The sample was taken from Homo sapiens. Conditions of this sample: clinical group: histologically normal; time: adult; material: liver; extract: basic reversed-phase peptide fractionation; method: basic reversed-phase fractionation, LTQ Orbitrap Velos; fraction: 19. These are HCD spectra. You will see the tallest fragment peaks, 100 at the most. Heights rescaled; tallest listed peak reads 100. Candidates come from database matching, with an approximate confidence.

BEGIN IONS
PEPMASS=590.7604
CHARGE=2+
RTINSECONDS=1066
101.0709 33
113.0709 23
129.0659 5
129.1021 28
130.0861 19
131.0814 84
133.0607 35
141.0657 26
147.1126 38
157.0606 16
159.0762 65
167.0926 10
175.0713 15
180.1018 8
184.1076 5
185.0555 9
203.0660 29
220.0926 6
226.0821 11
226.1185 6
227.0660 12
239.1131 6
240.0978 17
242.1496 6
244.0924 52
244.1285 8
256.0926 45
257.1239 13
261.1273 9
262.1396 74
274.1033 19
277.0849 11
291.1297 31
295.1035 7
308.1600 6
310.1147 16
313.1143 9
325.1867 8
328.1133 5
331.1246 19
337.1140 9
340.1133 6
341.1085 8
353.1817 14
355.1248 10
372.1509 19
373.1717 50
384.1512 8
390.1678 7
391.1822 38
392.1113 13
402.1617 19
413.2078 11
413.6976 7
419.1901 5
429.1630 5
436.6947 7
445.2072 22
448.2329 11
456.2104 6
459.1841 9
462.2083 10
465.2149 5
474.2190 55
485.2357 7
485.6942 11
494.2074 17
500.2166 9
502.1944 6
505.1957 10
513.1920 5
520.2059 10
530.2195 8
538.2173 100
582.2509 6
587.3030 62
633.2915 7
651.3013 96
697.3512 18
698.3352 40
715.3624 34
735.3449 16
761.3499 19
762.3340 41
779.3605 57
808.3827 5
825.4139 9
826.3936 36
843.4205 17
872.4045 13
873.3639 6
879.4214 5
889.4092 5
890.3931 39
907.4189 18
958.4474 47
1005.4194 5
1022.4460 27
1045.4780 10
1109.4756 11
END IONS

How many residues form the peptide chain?
10 residues in total.

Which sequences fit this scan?
1) ASDQQLM(ox)EDK	99%

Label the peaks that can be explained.
- y4, 538.22
- y5, 651.30
- a2, 131.08
- y2, 262.14
- b2, 159.08
- y5-CH4SO, 587.30
- y6, 779.36
- y4-CH4SO, 474.22
- internal DQ, 244.09
- y3-H2O, 373.17
- y8-CH4SO, 958.45
- b3-H2O, 256.09
- y6-NH3, 762.33
- y7-NH3, 890.39
- y1, 147.11
- y3, 391.18
- y6-CH4SO, 715.36
- Imm-Q, 101.07
- internal SD, 203.07
- y1-H2O, 129.10
- y8, 1022.45
- b2-H2O, 141.07
- y7-H2O^2, 445.21
- b3, 274.10
- b4, 402.16
- y1-NH3, 130.09
- y6-H2O, 761.35
- internal DQQ, 372.15
- internal SDQ, 331.12
- y7, 907.42
- y7-CH4SO, 843.42
- internal SD-CO, 175.07
- internal M(ox)ED, 392.11
- internal QQ, 257.12
- y9, 1109.48
- internal M(ox)E, 277.08
- y9-CH4SO, 1045.48
- y4-H2O, 520.21
- internal LM(ox)ED, 505.20
- internal SDQ-H2O, 313.11
- internal SDQQ, 459.18
- internal SD-H2O, 185.06
- internal LM(ox), 261.13
- b5, 530.22
- b4-H2O, 384.15
- y2-H2O, 244.13
- internal DQQL, 485.24
- internal LM(ox)E, 390.17
- y5-H2O, 633.29
- internal QL, 242.15
- parent-NH3^2, 582.25
- b5-NH3, 513.19
- y7-H2O, 889.41
- y8-NH3, 1005.42

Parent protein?
All-trans-retinol dehydrogenase [NAD(+)] ADH4 (ADH4, P08319), residues 123 to 132.

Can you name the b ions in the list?
b2, b3, b4 and b5.

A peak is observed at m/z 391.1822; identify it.
The annotation at m/z 391.1822 is y3, which stands for the last 3 residues (EDK), charge 1+.